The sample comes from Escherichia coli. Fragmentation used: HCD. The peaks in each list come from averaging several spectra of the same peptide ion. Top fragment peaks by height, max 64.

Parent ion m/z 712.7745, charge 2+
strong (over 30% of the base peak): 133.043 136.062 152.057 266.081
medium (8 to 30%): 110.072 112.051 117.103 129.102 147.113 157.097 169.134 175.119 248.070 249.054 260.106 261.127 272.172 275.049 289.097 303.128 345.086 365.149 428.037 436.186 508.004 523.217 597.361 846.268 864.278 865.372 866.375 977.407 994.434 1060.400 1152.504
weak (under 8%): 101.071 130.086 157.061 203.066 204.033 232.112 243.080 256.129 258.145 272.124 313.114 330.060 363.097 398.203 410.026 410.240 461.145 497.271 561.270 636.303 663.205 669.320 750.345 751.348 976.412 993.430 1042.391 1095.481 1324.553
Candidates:
1. DSC[Carbamidomethyl]QGDSGGPVVC[Carbamidomethyl]S: highly likely, 90%
PTMs: carbamidomethylation on C3 and carbamidomethylation on C13
Chemical formula: C53H85N17O25S2
Calculated monoisotopic mass: 1423.5344 Da
Backbone bonds with an ion: 6 of 13
Peaks accounted for: {"y_2": 266.081, "imm C(cam)": 133.043, "y_2-H2O": 248.070, "b_9": 864.278, "y_3": 365.149, "b_3-H2O": 345.086, "b_11": 1060.400, "b_9-H2O": 846.268, "b_11-H2O": 1042.391, "b_6": 663.205, "b_3": 363.097, "internal C[Carbamidomethyl]QGD": 461.145, "y_5": 561.270, "imm Q": 101.071, "b_2": 203.066}